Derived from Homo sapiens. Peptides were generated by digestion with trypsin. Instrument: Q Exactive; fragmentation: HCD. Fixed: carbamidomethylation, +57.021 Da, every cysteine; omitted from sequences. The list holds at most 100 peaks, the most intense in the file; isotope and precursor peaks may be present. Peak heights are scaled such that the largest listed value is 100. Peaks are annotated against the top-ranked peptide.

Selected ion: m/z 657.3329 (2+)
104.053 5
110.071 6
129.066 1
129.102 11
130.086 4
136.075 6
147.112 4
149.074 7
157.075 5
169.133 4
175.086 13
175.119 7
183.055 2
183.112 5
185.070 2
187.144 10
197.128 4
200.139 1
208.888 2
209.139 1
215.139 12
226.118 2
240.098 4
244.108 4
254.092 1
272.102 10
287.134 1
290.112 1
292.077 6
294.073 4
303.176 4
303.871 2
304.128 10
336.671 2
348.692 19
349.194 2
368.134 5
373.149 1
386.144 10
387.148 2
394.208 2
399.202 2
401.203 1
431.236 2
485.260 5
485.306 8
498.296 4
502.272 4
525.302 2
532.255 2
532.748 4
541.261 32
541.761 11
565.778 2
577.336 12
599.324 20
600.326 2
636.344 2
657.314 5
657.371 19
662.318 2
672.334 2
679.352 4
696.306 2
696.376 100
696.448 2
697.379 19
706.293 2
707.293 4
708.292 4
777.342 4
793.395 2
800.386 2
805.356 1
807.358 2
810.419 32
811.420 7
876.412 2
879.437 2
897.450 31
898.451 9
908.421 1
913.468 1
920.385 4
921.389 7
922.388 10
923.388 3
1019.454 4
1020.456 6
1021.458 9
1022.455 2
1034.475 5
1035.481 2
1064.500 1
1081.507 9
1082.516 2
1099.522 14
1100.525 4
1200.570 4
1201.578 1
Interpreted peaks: y1 (175.12), y3 (303.18), y4 (431.24), y5 (502.27), y6 (599.32), y7 (696.38), y7++ (348.69), y8 (810.42), y9 (897.45), y10 (1099.52), y11 (1200.57), b2 (215.14), y7-NH3 (679.35), y8-NH3 (793.40), y9-H2O (879.44), y10-H2O (1081.51), y10-H2O++ (541.26), b2-H2O (197.13), b3-H2O (399.20), a2 (187.14), int. GA (129.07), int. W(ox)S-H2O (272.10), int. W(ox)S (290.11), int. TW(ox) (304.13), int. PPAQ (394.21), y7++ M+1 (349.19), y10-H2O++ M+1 (541.76), y6 M+1 (600.33), y7 M+1 (697.38), y8 M+1 (811.42), y9 M+1 (898.45), y10-H2O M+1 (1082.52), y10 M+1 (1100.53), y11 M+1 (1201.58)
Best match: ITW(ox)SNPPAQGAR [probable, 90%]
Modified residues: oxidation on W3; Chemical formula: C57H88N18O18; Intensity explained: 59%; Bonds covered: 10 of 11; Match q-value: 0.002; Source protein: Aspartate aminotransferase, cytoplasmic (GOT1, P17174); Residues: 294-305; Protein's organism: Homo sapiens